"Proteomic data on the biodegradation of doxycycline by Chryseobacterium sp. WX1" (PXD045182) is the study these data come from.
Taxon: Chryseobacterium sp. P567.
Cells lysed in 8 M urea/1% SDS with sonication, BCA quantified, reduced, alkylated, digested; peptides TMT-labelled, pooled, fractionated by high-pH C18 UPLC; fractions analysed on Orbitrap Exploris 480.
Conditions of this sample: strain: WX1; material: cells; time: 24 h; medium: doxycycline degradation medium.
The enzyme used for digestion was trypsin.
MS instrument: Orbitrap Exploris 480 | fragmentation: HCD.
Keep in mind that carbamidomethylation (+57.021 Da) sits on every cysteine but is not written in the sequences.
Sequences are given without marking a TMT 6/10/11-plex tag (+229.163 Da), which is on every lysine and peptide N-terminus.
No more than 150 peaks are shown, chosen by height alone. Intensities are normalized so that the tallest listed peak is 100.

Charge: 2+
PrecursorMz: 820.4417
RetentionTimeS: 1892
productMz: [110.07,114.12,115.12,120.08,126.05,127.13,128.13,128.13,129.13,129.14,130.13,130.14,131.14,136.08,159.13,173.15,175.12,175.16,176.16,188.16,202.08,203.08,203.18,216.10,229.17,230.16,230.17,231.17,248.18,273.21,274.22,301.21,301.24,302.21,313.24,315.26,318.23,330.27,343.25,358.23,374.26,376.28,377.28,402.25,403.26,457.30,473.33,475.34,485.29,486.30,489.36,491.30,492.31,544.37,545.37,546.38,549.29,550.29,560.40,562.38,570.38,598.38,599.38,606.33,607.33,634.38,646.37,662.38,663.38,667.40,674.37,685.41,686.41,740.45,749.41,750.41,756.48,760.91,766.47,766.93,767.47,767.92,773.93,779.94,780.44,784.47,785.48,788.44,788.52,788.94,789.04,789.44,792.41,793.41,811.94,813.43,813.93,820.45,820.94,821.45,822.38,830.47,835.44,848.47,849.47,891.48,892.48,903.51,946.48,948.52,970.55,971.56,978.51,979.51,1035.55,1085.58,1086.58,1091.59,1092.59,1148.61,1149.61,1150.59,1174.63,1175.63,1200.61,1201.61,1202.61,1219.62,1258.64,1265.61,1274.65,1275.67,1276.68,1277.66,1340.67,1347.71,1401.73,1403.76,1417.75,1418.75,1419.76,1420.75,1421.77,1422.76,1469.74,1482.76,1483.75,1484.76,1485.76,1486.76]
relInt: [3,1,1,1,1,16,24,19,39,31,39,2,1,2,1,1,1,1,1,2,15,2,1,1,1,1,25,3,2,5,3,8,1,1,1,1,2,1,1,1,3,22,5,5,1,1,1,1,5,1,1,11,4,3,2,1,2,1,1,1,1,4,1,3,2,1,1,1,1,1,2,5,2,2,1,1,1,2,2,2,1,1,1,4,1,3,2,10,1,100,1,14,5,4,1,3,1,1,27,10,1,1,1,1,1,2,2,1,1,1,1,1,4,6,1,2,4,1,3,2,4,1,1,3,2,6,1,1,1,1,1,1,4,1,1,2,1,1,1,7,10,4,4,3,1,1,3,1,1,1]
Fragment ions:
y1 +K	376.28
y2 +D	491.30
y3 +D	606.33
y4 +W	792.41
y5 +V	891.48
y6 +S	978.51
y7 +I	1091.59
b1 +A	301.21
b2 +T	402.25
b3 +M[+15.9949]	549.29
b4 +I	662.38
b5 +S	749.41
b6 +V	848.47
y8-CH4SO	1174.63
y9-CH4SO	1275.67
b3-CH4SO	485.29
b4-CH4SO	598.38
b5-CH4SO	685.41
b6-CH4SO	784.47
b6-H2O	830.47
b7-CH4SO	970.55
b8-CH4SO	1085.58
b9-CH4SO	1200.61
a1	273.21
a2	374.26
a4	634.38
parent-CH4SO^2	788.44
tag ion	230.17
reporter ion	127.13
reporter ion	128.13
reporter ion	128.13
reporter ion	129.13
reporter ion	129.14
reporter ion	130.13
reporter ion	130.14
reporter ion	131.14
tag ion isotope	231.17
b1 isotope	302.21
y1 isotope	377.28
b2 isotope	403.26
b3-CH4SO isotope	486.30
y2 isotope	492.31
b3 isotope	550.29
b4-CH4SO isotope	599.38
y3 isotope	607.33
b4 isotope	663.38
b5-CH4SO isotope	686.41
b5 isotope	750.41
b6-CH4SO isotope	785.48
y4 isotope	793.41
y5 isotope	892.48
Proposed peptide: ATM[+15.9949]ISVWDDK (99%)
Mods: oxidation on M3
Calculated monoisotopic mass: 1638.8693 Da
Error: -0.3 ppm
Explained intensity: 51%
Bonds covered: 9 of 9
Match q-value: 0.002
Residues whose order the peaks leave open: none